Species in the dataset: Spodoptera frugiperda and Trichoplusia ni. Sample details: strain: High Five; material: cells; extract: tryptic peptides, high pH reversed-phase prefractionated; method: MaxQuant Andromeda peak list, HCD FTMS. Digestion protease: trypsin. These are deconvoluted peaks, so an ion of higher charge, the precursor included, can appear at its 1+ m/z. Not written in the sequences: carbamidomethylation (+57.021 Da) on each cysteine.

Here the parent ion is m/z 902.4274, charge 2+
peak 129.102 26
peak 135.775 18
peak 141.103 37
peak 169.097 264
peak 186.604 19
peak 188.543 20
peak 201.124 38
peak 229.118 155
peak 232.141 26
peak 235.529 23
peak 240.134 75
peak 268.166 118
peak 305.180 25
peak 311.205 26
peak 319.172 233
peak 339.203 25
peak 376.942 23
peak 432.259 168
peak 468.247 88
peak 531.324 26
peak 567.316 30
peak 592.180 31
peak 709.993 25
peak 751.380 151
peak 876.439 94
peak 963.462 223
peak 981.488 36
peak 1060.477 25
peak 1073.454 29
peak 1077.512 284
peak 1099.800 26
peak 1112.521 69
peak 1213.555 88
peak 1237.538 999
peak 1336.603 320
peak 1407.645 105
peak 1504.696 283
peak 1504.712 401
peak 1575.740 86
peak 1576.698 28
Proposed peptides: {"VEAPAVCNSCNAVISGR": 0.99}
Elemental formula: C72H122N24O26S2 | Calculated mass: 1802.8404 Da | Mass error: -0.1 ppm | Share of listed intensity explained: 78% | Species: Trichoplusia ni
Matched peaks: {"141.103": "internal-AP-CO", "169.097": "internal-AP", "201.124": "a2", "229.118": "b2", "232.141": "y2", "240.134": "internal-APA", "268.166": "internal-PAV", "319.172": "y3", "339.203": "internal-APAV", "432.259": "y4", "468.247": "b5", "531.324": "y5", "567.316": "b6", "876.439": "y8", "963.462": "y9", "1060.477": "y10-NH3", "1077.512": "y10", "1237.538": "y11", "1336.603": "y12", "1407.645": "y13", "1504.696": "y14", "1575.740": "y15"}